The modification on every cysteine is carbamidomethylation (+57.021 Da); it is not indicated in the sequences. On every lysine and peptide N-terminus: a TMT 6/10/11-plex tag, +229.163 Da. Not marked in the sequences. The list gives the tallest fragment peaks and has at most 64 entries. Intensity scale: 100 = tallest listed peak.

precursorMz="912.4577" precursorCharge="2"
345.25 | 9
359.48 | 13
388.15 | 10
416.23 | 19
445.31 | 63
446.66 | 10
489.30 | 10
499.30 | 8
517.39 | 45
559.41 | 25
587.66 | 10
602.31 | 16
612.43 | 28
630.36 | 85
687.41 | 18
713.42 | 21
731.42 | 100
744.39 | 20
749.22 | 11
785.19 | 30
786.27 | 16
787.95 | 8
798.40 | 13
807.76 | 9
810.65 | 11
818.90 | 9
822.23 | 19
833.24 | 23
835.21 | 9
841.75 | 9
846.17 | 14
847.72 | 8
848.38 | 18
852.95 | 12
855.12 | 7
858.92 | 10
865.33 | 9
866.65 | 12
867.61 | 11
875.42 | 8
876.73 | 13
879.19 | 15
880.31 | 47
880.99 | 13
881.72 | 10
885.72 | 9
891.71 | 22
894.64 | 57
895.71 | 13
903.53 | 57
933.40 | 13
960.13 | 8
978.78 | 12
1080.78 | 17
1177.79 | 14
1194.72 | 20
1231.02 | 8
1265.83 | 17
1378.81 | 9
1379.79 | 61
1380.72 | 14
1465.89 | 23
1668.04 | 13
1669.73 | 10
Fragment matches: 388.15: y4 | 445.31: y5 | 933.40: y10 | 1080.78: y11 | 1194.72: y12 | 1265.83: y13 | 1378.81: y14 | 1465.89: y15 | 359.48: b1 | 559.41: b3 | 630.36: b4 | 744.39: b5 | 891.71: b6 | 978.78: b7 | 1177.79: b9 | 1379.79: b11 | 612.43: b4-H2O | 903.53: precursor-H2O(2+) | 1380.72: b11 M+1
Suggested sequence: ESLANFSQASDGVGGR
Assignment confidence: high
Formula: C73[13C]4H123N22[15N]O28
Monoisotopic mass: 1822.9012 Da
Explained intensity: 41%
Backbone bonds with an ion: 10 of 15
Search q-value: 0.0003
Protein match: Beta-catenin-interacting ICAT domain-containing protein (PAPYR_5628, A0ABQ8UHH8)
Location: 154-169
Species: Paratrimastix pyriformis
Observed mass: 1822.901 Da
Order not fixed by the main ion series: Q8-A9, S10-D11, V13-R16

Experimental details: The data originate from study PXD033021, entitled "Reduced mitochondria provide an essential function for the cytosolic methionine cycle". Species sampled: Paratrimastix pyriformis. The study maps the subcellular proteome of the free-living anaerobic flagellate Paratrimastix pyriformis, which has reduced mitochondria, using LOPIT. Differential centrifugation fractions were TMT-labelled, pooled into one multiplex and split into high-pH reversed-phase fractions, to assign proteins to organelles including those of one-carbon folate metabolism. Sample conditions: material: cells; tmt channels: differential centrifugation subcellular fractions (LOPIT). For digestion, trypsin was used. MS2 spectra: CID, acquired on Orbitrap Fusion. The fragment scans are low resolution (about ±0.5 m/z).